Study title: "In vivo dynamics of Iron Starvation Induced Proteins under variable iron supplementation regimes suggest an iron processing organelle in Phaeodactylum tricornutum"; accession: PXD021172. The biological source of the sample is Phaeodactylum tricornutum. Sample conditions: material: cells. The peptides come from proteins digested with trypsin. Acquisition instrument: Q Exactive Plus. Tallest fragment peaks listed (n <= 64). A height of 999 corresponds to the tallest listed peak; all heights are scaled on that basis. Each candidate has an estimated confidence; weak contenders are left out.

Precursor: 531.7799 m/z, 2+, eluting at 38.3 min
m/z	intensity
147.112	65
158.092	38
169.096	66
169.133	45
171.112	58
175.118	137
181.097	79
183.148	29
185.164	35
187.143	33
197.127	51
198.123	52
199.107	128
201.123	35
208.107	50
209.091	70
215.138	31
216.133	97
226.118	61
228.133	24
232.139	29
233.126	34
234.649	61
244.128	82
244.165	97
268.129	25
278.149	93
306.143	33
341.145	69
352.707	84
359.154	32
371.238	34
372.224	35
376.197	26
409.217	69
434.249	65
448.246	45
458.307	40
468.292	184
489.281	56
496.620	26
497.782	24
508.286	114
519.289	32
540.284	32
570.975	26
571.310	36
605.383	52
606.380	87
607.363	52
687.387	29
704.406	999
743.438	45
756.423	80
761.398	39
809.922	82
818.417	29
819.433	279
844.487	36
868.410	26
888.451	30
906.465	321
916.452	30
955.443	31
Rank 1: [Carbamidomethyl]-VSDPVVSFR (0.85)
PTMs: carbamidomethylation on the N-terminus | Theoretical neutral mass: 1061.5506 Da | Error: -5.0 ppm | Matched intensity: 52% | Bond coverage: 6 of 8 | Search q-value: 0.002 | Source protein: Tr-type G domain-containing protein (PTTT1_LOCUS10886, A0A8J9X1A3) | Protein positions: 463-471
Assigned peaks:
mz,ion
704.41,y6
906.47,y8
819.43,y7
175.12,y1
508.29,y4
216.13,a2
352.71,y6(2+)
244.13,b2
341.15,b3-H2O
409.22,y3
226.12,b2-H2O
197.13,int(PV)
169.13,int(PV-CO)
158.09,y1-NH3
359.15,b3
888.45,b8
687.39,y6-NH3